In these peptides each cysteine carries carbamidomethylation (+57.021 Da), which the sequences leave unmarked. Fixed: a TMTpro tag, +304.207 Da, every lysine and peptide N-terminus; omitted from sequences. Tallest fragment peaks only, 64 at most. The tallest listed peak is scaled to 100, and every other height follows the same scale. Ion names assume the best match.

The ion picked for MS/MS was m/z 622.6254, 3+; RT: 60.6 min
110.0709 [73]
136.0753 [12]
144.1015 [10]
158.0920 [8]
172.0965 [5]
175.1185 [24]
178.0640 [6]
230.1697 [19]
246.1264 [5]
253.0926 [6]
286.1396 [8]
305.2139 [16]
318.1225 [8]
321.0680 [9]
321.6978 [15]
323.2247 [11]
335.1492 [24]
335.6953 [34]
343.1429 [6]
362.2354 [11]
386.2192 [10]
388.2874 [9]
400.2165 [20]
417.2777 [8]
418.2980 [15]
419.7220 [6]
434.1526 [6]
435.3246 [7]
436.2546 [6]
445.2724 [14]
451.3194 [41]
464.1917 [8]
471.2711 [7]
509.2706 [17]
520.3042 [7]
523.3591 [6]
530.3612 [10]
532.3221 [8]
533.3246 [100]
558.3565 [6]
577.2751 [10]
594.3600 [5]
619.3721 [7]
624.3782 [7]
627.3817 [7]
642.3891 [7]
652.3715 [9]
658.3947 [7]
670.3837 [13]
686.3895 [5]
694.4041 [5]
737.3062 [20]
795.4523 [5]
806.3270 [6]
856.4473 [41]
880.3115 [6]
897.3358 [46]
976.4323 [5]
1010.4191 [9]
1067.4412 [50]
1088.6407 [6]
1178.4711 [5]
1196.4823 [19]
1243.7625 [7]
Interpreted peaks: 175.1185 [y1], 335.1492 [y2], 464.1917 [y3], 577.2751 [y4], 737.3062 [y5], 897.3358 [y6], 1010.4191 [y7], 1067.4412 [y8], 1196.4823 [y9], 418.2980 [b1], 533.3246 [b2], 670.3837 [b3], 335.6953 [b3 2+], 400.2165 [b4 2+], 856.4473 [b5], 158.0920 [y1-NH3], 318.1225 [y2-NH3], 880.3115 [y6-NH3], 1178.4711 [y9-H2O], 652.3715 [b3-H2O], 419.7220 [b5-H2O 2+], 642.3891 [a3], 253.0926 [DH internal], 321.0680 [CC internal], 434.1526 [ICC internal], 110.0709 [imm(H)], 305.2139 [intact tag]
Proposed sequence: LDHEGICCIECR - 0.99
Mods: only the fixed ones | Formula: C69[13C]7H125N21[15N]2O25S3 | Error: -0.6 ppm | Backbone bonds with an ion: 11 of 11 | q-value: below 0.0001 | Organism: Mus musculus | Observed mass: 1864.854 Da | Order not shown by the fragments: none

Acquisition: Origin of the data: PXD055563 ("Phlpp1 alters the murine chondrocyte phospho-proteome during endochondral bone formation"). The analysed material came from Mus musculus. Sample conditions: material: chondrocytes; extract: total protein (unenriched); fraction: 05. The peptides come from proteins digested with trypsin. The peptides were measured on Orbitrap Fusion Lumos.